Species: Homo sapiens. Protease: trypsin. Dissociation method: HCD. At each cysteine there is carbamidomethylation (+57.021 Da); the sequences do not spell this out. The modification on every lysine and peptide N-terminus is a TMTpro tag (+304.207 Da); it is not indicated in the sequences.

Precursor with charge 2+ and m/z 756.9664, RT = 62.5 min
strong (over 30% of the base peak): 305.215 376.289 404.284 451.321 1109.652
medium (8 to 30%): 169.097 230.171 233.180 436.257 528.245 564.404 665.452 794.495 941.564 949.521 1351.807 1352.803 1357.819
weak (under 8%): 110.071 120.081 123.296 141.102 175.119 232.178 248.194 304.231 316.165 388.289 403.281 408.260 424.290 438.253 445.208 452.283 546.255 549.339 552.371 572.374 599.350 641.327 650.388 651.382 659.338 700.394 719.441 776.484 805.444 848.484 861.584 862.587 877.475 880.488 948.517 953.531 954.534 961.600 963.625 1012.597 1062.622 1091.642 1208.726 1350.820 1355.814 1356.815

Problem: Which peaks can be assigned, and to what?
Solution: 120.081 Imm-F | 141.102 int. PA-28 | 169.097 int. PA | 305.215 cleaved tag | 316.165 int. PAF | 376.289 a(1) | 404.284 b(1) | 445.208 int. PAFE | 451.321 y(1) | 546.255 int. PAFET | 564.404 y(2) | 572.374 b(3) | 659.338 int. PAFETL | 665.452 y(3) | 719.441 b(4) | 776.484 y(4)-18 | 794.495 y(4) | 848.484 b(5) | 941.564 y(5) | 1012.597 y(6) | 1062.622 b(7) | 1091.642 y(7)-18 | 1109.652 y(7)

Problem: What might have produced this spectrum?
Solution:
1. VPAFETLK 0.99

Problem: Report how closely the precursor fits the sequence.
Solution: The deviation from the calculated m/z of 756.9677 is -1.7 ppm.

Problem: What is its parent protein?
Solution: FAD-dependent oxidoreductase domain-containing protein 1 (FOXRED1, Q96CU9), residues 395 to 402.

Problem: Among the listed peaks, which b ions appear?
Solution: b1, b3, b4, b5 and b7.